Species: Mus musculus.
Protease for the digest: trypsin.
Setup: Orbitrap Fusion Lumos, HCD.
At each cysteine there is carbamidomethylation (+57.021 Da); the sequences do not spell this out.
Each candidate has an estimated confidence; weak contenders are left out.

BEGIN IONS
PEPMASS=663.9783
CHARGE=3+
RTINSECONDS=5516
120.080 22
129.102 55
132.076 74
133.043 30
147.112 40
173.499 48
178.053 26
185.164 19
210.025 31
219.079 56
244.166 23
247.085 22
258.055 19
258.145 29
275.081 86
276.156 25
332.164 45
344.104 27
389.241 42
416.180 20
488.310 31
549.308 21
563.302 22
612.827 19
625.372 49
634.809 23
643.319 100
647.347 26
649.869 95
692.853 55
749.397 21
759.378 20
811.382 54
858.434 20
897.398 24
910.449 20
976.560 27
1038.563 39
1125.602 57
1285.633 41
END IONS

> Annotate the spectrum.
{"y1 +K": 147.112, "y2 +E": 276.156, "y3 +I": 389.241, "y4 +V": 488.310, "y5 +H": 625.372, "y9": 1038.563, "y10 +S": 1125.602, "y10++": 563.302, "y11 +C": 1285.633, "y11++": 643.319, "y12++ +V": 692.853, "y13++ +L": 749.397, "y15++ +SM": 858.434, "b2 +NC": 275.081, "y1-H2O": 129.102, "y2-H2O": 258.145, "y11-NH3++": 634.809, "b2-NH3": 258.055, "b3-H2O": 344.104, "a2": 247.085, "internal SM": 219.079, "internal SML": 332.164, "imm C(cam)": 133.043}

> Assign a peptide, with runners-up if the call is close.
NCSMLVCSGENIHVIEK, 99%

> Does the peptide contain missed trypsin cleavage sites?
None.

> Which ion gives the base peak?
What appears at m/z 643.319 is y11++, namely the last 11 residues (CSGENIHVIEK), charge 2+.

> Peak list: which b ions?
b2.